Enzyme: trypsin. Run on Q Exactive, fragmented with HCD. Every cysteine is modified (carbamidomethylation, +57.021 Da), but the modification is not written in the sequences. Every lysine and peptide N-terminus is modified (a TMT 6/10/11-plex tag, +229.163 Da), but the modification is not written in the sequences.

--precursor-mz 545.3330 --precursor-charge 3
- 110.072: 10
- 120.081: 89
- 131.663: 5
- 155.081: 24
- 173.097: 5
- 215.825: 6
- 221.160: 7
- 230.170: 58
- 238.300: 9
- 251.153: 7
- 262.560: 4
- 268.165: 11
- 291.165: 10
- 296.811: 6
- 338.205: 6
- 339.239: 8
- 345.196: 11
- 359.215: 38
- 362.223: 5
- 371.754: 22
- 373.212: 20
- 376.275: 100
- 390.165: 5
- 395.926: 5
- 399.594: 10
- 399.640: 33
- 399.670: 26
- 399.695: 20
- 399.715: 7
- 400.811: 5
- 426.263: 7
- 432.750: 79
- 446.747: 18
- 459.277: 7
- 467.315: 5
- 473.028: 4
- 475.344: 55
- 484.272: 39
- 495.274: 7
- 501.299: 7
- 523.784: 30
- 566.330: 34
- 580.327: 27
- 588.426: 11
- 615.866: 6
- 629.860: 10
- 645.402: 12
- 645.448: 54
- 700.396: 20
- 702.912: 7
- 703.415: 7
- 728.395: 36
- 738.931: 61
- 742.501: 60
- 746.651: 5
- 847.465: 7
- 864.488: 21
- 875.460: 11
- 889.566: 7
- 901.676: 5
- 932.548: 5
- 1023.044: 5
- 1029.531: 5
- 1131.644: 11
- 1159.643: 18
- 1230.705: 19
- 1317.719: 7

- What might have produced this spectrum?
  DRPFFPGLVK - near certain

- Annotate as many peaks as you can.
  376.275 is y1, 475.344 is y2, 588.426 is y3, 645.448 is y4, 742.501 is y5, 371.754 is y5 2+, 889.566 is y6, 645.402 is y9 2+, 345.196 is b1, 501.299 is b2, 251.153 is b2 2+, 373.212 is b4 2+, 446.747 is b5 2+, 495.274 is b6 2+, 523.784 is b7 2+, 1159.643 is b8, 580.327 is b8 2+, 629.860 is b9 2+, 484.272 is b2-NH3, 291.165 is b3-NH3 2+, 728.395 is b4-NH3, 875.460 is b5-NH3, 1029.531 is b7-NH3, 1131.644 is a8, 155.081 is internal PG, 268.165 is internal PGL, 120.081 is immonium F, 230.170 is whole tag

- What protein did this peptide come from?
  Nucleoside diphosphate kinase B (Nme2, P19804), residues 57 to 66.

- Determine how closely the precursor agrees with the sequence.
  The calculated m/z is 545.3325, so the error is +0.9 ppm.